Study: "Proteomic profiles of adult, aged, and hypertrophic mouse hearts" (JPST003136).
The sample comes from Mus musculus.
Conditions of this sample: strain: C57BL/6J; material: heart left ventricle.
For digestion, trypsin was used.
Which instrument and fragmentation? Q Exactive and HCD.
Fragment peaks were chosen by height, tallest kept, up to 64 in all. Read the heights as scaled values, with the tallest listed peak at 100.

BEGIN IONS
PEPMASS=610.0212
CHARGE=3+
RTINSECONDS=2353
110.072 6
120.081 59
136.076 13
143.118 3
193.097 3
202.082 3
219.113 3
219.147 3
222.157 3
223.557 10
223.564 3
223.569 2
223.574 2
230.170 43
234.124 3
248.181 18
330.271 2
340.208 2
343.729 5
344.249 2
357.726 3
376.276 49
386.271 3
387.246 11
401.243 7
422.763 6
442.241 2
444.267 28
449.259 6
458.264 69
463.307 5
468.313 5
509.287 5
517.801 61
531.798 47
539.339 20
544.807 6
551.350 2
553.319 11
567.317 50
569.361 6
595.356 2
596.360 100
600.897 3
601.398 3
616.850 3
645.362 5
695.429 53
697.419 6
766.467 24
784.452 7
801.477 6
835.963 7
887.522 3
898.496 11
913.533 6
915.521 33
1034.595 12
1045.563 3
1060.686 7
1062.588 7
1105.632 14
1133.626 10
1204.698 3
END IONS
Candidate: [+229.1629]-RVTQSNFAVGYK[+229.1629] (firm, 99%)
Calculated mass: 1827.0409 Da
Mass error: +0.5 ppm
Matched intensity: 75%
Cleavage: one end was not made by the enzyme
Stretches of unproven order: V2-Q4
What each peak is:
376.276	y1
539.339	y2
596.360	y3
695.429	y4
766.467	y5
913.533	y6
386.271	b1
357.726	b4++
801.477	b5
401.243	b5++
915.521	b6
458.264	b6++
1062.588	b7
531.798	b7++
1133.626	b8
567.317	b8++
616.850	b9++
645.362	b10++
468.313	b2-NH3
569.361	b3-NH3
697.419	b4-NH3
784.452	b5-NH3
898.496	b6-NH3
449.259	b6-H2O++
1045.563	b7-NH3
887.522	a6
1034.595	a7
1105.632	a8
202.082	int SN
219.113	int FA
120.081	imm. F
136.076	imm. Y
230.170	cleaved tag